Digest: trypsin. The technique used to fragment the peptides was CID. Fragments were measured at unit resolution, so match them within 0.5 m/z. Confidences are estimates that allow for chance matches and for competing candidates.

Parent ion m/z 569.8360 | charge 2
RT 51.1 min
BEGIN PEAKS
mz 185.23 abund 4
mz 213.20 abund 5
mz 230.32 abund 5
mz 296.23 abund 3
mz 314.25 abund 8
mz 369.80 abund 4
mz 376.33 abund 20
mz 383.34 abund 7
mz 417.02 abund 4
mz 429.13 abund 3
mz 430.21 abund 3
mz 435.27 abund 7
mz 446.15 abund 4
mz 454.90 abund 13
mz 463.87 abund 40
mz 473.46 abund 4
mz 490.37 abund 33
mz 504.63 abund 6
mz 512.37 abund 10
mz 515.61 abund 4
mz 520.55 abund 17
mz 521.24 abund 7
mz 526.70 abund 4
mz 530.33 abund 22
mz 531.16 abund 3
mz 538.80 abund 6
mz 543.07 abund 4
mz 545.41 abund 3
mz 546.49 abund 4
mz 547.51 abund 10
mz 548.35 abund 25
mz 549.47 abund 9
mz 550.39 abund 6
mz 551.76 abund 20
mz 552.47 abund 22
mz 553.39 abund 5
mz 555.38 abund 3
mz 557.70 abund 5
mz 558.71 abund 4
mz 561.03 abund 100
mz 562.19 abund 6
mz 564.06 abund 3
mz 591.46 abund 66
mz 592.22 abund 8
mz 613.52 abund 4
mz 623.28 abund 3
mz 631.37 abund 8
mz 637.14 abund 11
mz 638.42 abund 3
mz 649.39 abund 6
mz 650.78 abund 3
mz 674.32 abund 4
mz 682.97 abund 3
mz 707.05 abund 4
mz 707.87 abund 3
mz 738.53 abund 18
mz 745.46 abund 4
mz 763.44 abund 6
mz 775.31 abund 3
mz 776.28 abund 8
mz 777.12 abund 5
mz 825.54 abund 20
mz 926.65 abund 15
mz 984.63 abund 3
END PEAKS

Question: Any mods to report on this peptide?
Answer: Yes, this peptide has a TMT 6/10/11-plex tag on K8.

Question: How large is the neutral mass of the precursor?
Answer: Evaluating 2 × (m/z − 1.00728) gives 1137.657 Da.

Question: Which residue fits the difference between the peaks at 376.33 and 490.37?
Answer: Here the gap is 114.04, a match for asparagine (N) with its residue mass of 114.04.

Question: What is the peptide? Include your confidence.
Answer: VLTSFTNK(tmt), 0.99

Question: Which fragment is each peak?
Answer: 185.23 a2 | 213.20 b2 | 296.23 b3-H2O | 314.25 b3 | 369.80 y4 2+ | 376.33 y1 | 383.34 b4-H2O | 454.90 y6-H2O 2+ | 463.87 y6 2+ | 490.37 y2 | 520.55 y7 2+ | 530.33 b5-H2O | 531.16 b5-H2O 13C | 548.35 b5 | 549.47 b5 13C | 561.03 precursor-H2O 2+ | 591.46 y3 | 631.37 b6-H2O | 649.39 b6 | 738.53 y4 | 745.46 b7-H2O | 763.44 b7 | 825.54 y5 | 926.65 y6

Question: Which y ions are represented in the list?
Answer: y1, y2, y3, y4, y5, y6 and y7.

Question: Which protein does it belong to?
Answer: ATP-dependent translocase ABCB1 (Abcb1b, P06795), residues 234 to 241.

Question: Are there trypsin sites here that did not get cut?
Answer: No missed cleavages.